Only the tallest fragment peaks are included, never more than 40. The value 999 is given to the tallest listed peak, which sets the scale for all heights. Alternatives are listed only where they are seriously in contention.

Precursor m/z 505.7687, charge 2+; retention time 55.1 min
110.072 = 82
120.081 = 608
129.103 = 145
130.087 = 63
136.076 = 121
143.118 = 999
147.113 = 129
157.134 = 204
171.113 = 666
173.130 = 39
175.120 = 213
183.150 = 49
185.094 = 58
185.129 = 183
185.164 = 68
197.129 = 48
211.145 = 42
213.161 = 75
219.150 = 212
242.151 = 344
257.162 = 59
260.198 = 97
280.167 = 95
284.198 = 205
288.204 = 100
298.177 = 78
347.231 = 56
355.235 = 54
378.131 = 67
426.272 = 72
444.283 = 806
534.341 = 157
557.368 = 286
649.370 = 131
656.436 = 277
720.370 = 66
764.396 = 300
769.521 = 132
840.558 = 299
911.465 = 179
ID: VFDDFLVR
Assignment confidence: secure, 99%
Mods: none
Formula: C48H71N11O13
Mass error: -0.4 ppm
Matched intensity: 24%
Measured neutral mass: 1009.523 Da
Explained peaks:
  120.081 imm. F
  175.120 y1
  219.150 a2
  257.162 y2-NH3
  378.131 internal FDD
  534.341 y4
  649.370 y5
  764.396 y6
  911.465 y7

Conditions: Digestion was done with trypsin. Ion dissociation was performed by HCD.